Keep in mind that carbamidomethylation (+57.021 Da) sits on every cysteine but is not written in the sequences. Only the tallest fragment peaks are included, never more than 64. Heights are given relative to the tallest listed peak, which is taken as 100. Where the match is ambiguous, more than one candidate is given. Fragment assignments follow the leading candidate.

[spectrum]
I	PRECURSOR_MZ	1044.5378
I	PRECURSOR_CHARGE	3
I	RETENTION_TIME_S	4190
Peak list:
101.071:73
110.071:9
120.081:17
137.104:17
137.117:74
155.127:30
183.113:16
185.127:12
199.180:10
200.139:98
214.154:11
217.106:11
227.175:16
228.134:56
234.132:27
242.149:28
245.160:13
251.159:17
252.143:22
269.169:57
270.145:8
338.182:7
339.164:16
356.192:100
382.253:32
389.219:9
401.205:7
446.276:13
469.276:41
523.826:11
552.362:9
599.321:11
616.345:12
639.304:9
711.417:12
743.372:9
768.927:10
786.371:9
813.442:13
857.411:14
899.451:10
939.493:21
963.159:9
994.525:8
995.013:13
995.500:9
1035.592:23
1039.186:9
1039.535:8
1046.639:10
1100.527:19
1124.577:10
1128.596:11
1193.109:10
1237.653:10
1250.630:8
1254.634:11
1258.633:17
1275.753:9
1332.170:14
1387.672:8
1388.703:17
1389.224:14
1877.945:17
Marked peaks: 155.127 -> y1 +K(+8.01) | 269.169 -> y2 +N | 382.253 -> y3 +L | 552.362 -> y5 +GI | 1046.639 -> y9 | 523.826 -> y9^2 | 711.417 -> y12^2 +LFD | 768.927 -> y13^2 +D | 1877.945 -> y16 +PED | 939.493 -> y16^2 | 1128.596 -> y19^2 +NK(+8.01)Q | 1193.109 -> y20^2 +E | 1258.633 -> y21^2 +M | 1332.170 -> y22^2 +F | 1388.703 -> y23^2 +L | 228.134 -> b2 +NL | 356.192 -> b3 +Q | 469.276 -> b4 +L | 616.345 -> b5 +F | 1254.634 -> b10 | 137.117 -> y1-18 | 251.159 -> y2-18 | 252.143 -> y2-17 | 995.013 -> y17-17^2 | 338.182 -> b3-18 | 339.164 -> b3-17 | 599.321 -> b5-17 | 200.139 -> a2 | 199.180 -> int. IL-28 | 214.154 -> int. LQ-28 | 227.175 -> int. IL | 242.149 -> int. LQ | 389.219 -> int. QLF | 101.071 -> immonium Q | 120.081 -> immonium F
Sequence: NLQLFMENK(+8.01)QPEDDLFDR(+10.01)LNTGILNK(+8.01)
Probability correct: 0.99
Elemental formula: C118[13C]18H217N29[15N]8O44S
Protein: DNA topoisomerase 1 (TOP1, P11387)
Position in protein: 550-575
Species: Homo sapiens
Order not fixed by the main ion series: N1-L2, N8-Q10, P11-D13, L15-D17, R18-T21, G22-I23

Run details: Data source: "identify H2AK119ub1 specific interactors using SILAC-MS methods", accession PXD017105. The sample material stems from Homo sapiens. Recorded for this sample: strain: HEK293T; material: nuclear extract pull-down; extract: mononucleosome pull-down, in-gel digest; bait: H2AK119ub1 mononucleosome and unmodified H2A mononucleosome mixed. Proteolytic enzyme: trypsin. Tandem mass spectra were obtained on Q Exactive by means of HCD fragmentation.